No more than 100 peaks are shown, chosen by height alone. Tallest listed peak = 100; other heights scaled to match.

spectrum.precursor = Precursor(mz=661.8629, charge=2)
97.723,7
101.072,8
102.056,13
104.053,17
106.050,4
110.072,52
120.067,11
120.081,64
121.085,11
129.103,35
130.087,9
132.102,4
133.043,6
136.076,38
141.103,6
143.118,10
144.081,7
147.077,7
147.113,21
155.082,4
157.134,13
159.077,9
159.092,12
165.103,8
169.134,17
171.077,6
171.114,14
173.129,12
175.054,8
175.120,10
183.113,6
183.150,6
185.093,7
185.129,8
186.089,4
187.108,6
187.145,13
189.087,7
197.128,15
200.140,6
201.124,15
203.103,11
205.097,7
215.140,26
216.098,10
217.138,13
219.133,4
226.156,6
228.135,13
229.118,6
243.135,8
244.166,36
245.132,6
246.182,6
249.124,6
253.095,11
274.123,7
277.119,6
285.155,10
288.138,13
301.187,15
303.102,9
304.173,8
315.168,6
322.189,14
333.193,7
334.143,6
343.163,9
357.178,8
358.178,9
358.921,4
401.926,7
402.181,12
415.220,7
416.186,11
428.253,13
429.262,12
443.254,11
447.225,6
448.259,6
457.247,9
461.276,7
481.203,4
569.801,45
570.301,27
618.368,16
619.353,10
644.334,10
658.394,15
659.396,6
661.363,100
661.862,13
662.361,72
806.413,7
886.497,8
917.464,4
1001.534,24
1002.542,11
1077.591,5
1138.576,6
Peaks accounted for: H immonium at 110.072 | F immonium at 120.081 | F immonium isotope at 121.085 | y1-H2O+ at 129.103 | y1-NH3+ at 130.087 | y1+ at 147.113 | a2+ at 157.134 | b2+ at 185.129 | y2-H2O+ at 226.156 | y2+ at 244.166 | y3+ at 301.187 | b3+ at 322.189 | y4+ at 448.259 | int(LHDD) at 481.203 | y10++ at 569.801 | y10++ isotope at 570.301 | y6+ at 658.394 | y6+ isotope at 659.396 | precursor++ at 661.862 | y9+ at 1001.534 | y9+ isotope at 1002.542
Candidates:
- ALHDDLPLFGPK: 99%
Modifications: none
Elemental formula: C62H95N15O17
Mass error: +6.2 ppm
Explained intensity: 33%
From protein: Calponin-homology (CH) domain-containing protein (NEMVEDRAFT_v1g200103, A7RPE4)
Specificity: one end was not made by the enzyme
Order not fixed by the main ion series: A1-L2, D4-L6, P7-L8

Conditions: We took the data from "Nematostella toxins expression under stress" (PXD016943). Organism of origin: Nematostella vectensis. Three female polyps per tube frozen in liquid nitrogen, lysed in 8 M urea/400 mM ammonium bicarbonate, centrifuged, BCA assay; 10 µg protein analysed by LC-MS/MS on Q Exactive Plus, label-free quantification, technical triplicates. Experimental condition: material: whole polyps (3 females pooled); strain: North Carolina population; treatment: control (20 °C, normal conditions). Peptides were generated by digestion with trypsin. Fragmentation | HCD.